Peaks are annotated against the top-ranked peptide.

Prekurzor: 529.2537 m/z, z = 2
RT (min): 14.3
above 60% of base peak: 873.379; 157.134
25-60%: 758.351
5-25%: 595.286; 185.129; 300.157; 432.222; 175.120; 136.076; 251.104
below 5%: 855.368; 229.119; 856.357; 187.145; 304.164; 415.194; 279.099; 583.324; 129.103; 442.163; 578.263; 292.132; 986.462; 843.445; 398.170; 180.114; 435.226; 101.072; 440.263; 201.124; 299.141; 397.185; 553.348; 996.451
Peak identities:
y(1)	175.120
y(2)	304.164
y(3)	432.222
y(4)	595.286
y(5)	758.351
y(6)	873.379
y(7)	986.462
b(2)	185.129
b(3)	300.157
y(3)-NH3	415.194
y(4)-NH3	578.263
y(6)-H2O	855.368
y(6)-NH3	856.357
a(2)	157.134
internal ID-CO	201.124
internal ID	229.119
internal DY-CO	251.104
internal DY	279.099
internal YQ	292.132
internal DYY	442.163
imm. Q	101.072
imm. Y	136.076
First choice: AIDYYQER
Est. probability: 0.99
Modifications: none
Monoisotopic mass: 1056.4876 Da
Mass error: +4.9 ppm
Species: Acididesulfobacillus acetoxydans
Order not shown by the fragments: none

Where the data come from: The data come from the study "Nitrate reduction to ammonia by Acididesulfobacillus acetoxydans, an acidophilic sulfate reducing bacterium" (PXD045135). Organism: Acididesulfobacillus acetoxydans. Sample conditions: strain: DSM 29876; material: cells; medium: anoxic basal medium with glycerol and yeast extract; time: mid-exponential phase; treatment: sulfate as electron acceptor (20 mM sulfate). The proteins underwent trypsin digestion. Run on Orbitrap Exploris 480, fragmented with HCD.